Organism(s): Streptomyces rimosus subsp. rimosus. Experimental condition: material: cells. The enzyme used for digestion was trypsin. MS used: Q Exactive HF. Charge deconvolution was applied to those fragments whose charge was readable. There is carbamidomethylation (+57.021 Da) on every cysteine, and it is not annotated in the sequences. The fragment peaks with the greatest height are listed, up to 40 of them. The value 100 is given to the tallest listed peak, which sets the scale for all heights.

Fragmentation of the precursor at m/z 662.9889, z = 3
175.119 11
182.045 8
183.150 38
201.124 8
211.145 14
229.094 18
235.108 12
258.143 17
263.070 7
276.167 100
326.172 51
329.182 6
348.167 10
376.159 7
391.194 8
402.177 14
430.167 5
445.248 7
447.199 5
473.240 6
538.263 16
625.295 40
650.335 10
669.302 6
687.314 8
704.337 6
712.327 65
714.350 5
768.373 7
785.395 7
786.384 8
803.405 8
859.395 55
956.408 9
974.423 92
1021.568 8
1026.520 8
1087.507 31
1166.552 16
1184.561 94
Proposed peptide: GGNFASLGVPLDFSSFDTR [firm]
Molecular formula: C89H131N23O29
Calculated monoisotopic mass: 1985.9483 Da
Precursor error: -1.7 ppm
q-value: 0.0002
Protein: Pentachlorophenol 4-monooxygenase (pcpB4, A0ABY3YST9)
Neutral mass: 1985.945 Da
Ion assignments: 175.119 = y1 | 276.167 = y2 | 391.194 = y3 | 538.263 = y4 | 625.295 = y5 | 712.327 = y6 | 859.395 = y7 | 974.423 = y8 | 1087.507 = y9 | 1184.561 = y10 | 229.094 = b3 | 376.159 = b4 | 447.199 = b5 | 704.337 = b8 | 803.405 = b9 | 956.408 = y8-H2O | 1166.552 = y10-H2O | 687.314 = b8-NH3 | 785.395 = b9-H2O | 786.384 = b9-NH3 | 348.167 = a4 | 183.150 = internal PL-CO | 201.124 = internal SL | 211.145 = internal PL | 235.108 = internal FS | 258.143 = internal SLG | 326.172 = internal PLD | 329.182 = internal ASLG | 473.240 = internal PLDF